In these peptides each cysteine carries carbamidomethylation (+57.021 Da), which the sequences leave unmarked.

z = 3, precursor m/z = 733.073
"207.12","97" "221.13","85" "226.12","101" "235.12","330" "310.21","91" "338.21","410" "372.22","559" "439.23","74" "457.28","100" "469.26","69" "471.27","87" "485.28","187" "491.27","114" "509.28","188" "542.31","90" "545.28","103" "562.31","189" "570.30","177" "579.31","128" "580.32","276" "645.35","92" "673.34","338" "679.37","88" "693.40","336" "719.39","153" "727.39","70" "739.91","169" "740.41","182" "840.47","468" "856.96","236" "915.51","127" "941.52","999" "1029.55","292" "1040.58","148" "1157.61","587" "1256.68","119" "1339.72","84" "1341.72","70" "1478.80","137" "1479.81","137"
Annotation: 372.22 (y(3) +PQK) | 509.28 (y(4) +H) | 580.32 (y(5) +A) | 693.40 (y(6) +L) | 840.47 (y(7) +F) | 941.52 (y(8) +T) | 471.27 (y(8)^2) | 1040.58 (y(9) +V) | 1478.80 (y(13)) | 739.91 (y(13)^2) | 856.96 (y(15)^2 +PH) | 338.21 (b(3) +[-17.0265]-QLL) | 485.28 (b(4) +F) | 719.39 (b(6) +PH) | 915.51 (b(8) +PV) | 1029.55 (b(9) +N) | 1157.61 (b(10) +Q) | 579.31 (b(10)^2) | 1256.68 (b(11) +V) | 679.37 (b(12)^2 +T) | 491.27 (y(4)-H2O) | 570.30 (b(10)-H2O^2) | 1339.72 (b(12)-H2O) | 310.21 (a(3)) | 457.28 (a(4)) | 727.39 (parent-NH3^3) | 207.12 (int(PH-CO)) | 226.12 (int(PQ)) | 235.12 (int(PH)) | 439.23 (int(PVNQ)) | 469.26 (int(FLAH)) | 545.28 (int(PHPVN)) | 673.34 (int(PHPVNQ)) | 740.41 (y(13)^2+i) | 1479.81 (y(13)+i)
Candidate: [-17.0265]-QLLFPHPVNQVTFLAHPQK
Confidence: 0.99
Alternative assignments: none
Mods: cyclisation to pyroglutamate on the N-terminus; Elemental formula: C105H157N27O25; Monoisotopic mass: 2196.1844 Da; Intensity explained: 94%; Backbone bonds with an ion: 12 of 18; Source protein: Elongator complex protein 1 (ELP1, O95163); Protein positions: 417-435; Residues the ladder does not order: Q1-L3, P5-H6, P7-V8, P17-K19

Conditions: organism=Homo sapiens. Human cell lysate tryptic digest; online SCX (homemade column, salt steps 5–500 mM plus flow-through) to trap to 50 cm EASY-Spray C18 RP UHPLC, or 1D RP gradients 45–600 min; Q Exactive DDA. These are HCD spectra.